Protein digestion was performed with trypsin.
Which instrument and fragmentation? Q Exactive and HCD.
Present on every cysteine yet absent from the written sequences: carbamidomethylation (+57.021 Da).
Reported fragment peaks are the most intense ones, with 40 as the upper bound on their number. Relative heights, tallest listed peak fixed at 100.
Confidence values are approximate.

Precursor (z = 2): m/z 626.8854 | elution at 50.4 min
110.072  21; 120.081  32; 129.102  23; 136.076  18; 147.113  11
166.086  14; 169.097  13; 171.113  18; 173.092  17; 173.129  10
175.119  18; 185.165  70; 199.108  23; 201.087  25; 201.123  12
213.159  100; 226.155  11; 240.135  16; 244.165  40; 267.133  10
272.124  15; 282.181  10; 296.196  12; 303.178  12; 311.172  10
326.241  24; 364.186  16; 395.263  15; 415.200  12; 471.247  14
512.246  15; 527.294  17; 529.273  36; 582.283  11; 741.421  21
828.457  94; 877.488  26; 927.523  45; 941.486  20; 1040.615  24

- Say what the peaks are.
  173.13 -> internal SI-CO, 175.12 -> y1, 185.17 -> a2, 201.12 -> internal SI, 213.16 -> b2, 303.18 -> y3, 326.24 -> b3, 512.25 -> y5-NH3, 529.27 -> y5, 741.42 -> y7, 828.46 -> y8, 927.52 -> y9, 1040.62 -> y10

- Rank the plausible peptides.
  VLLVSIVPEGAR (99%)

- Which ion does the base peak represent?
  What appears at m/z 213.159 is b2, namely the first 2 residues (VL), charge 1+.

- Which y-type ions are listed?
  y1, y3, y5, y7, y8, y9 and y10.